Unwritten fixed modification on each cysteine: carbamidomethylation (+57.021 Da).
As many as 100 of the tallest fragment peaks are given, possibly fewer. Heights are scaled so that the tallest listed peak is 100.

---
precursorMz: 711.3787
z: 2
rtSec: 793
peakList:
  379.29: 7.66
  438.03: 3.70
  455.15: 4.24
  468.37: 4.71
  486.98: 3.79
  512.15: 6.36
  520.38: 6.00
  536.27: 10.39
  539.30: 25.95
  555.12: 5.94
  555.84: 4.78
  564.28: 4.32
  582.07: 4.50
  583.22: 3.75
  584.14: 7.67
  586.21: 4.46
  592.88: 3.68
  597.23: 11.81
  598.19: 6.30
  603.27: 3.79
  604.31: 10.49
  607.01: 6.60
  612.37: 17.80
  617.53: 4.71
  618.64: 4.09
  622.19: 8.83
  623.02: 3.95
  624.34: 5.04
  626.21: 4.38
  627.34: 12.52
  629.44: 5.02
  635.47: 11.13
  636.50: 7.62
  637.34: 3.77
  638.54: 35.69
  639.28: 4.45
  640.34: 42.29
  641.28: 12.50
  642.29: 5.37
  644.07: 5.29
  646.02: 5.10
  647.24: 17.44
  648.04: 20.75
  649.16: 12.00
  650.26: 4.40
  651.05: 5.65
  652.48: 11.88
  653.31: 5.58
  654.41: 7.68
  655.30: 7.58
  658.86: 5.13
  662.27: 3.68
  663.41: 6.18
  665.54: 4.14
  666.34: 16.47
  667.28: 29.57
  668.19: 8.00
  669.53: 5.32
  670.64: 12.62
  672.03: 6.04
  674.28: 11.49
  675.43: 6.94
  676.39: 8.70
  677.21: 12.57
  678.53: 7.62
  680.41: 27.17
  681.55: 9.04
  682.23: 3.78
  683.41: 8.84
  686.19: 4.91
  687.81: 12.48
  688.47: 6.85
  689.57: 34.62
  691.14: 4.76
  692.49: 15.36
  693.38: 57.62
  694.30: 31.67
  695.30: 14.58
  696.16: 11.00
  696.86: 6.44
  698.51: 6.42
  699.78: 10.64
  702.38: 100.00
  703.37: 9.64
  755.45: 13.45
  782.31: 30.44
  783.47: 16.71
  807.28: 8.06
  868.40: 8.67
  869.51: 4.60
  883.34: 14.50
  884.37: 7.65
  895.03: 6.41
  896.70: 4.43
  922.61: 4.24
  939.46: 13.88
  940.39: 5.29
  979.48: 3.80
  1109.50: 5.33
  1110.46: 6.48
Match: TPNGLAIDHRAEK - 0.99
Mods: none
Mass error: +0.4 ppm
Share of listed intensity explained: 32%
Cleavages seen: 7 of 12
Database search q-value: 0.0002
From protein: Prolow-density lipoprotein receptor-related protein 1 (Lrp1, Q91ZX7)
Protein positions: 2379-2391
Precursor neutral mass: 1420.743 Da
Order not shown by the fragments: T1-P2, G4-L5, H9-E12
Fragment annotation: 702.38 precursor-H2O²⁺, 640.34 y5, 638.54 b12²⁺, 782.31 b8, 667.28 b7, 612.37 y11²⁺, 783.47 b8+i, 939.46 y8, 755.45 y6, 641.28 y5+i, 536.27 b6-H2O, 868.40 y7, 668.19 b7+i, 1109.50 y10, 940.39 y8+i, 869.51 y7+i, 455.15 a5

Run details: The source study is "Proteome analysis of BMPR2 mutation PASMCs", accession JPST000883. Sampled organism(s): Mus musculus. Sample conditions: material: pulmonary artery smooth muscle cells; treatment: hypoxia. The digest was prepared with trypsin. These spectra were measured on Orbitrap Fusion ETD. The fragment scans are low resolution (about ±0.5 m/z).